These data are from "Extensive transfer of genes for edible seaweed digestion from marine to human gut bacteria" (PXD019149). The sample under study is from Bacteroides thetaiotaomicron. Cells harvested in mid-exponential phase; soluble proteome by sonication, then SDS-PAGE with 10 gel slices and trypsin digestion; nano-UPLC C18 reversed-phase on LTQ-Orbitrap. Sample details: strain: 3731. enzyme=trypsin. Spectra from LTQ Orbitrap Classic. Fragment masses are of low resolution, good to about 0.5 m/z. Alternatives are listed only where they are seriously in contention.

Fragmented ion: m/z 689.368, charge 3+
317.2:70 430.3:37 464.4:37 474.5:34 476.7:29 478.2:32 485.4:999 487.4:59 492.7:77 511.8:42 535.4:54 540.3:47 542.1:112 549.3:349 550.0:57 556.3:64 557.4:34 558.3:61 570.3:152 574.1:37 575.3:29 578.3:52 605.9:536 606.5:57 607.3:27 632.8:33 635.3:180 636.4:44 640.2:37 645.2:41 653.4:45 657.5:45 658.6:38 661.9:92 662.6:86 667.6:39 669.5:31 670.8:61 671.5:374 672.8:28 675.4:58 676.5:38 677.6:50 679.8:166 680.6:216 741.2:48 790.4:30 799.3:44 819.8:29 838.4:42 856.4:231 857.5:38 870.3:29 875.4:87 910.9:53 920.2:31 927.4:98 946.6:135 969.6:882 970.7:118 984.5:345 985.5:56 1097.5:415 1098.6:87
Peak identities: 317.2 y(3) | 430.3 y(4) | 485.4 y(9)²⁺ | 487.4 y(5) | 542.1 y(10)²⁺ | 549.3 b(11)²⁺ | 570.3 y(11)²⁺ | 605.9 y(12)²⁺ | 661.9 b(13)²⁺ | 662.6 y(13)²⁺ | 838.4 b(8)-H2O | 856.4 b(8) | 857.5 b(8)+i | 875.4 b(17)²⁺ | 920.2 y(18)²⁺ | 927.4 b(9) | 946.6 b(19)²⁺ | 969.6 y(9) | 970.7 y(9)+i | 984.5 b(10) or y(19)²⁺ | 1097.5 b(11) | 1098.6 b(11)+i
Best candidate: VQSLEEGIAGIPQQEGIAAR (99%)
Mods: none
Matched intensity: 66%
Backbone bonds with an ion: 11 of 19
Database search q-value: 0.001
Measured neutral mass: 2065.082 Da
Residues whose order the peaks leave open: V1-Q2, S3-G7, P12-Q13, Q14-E15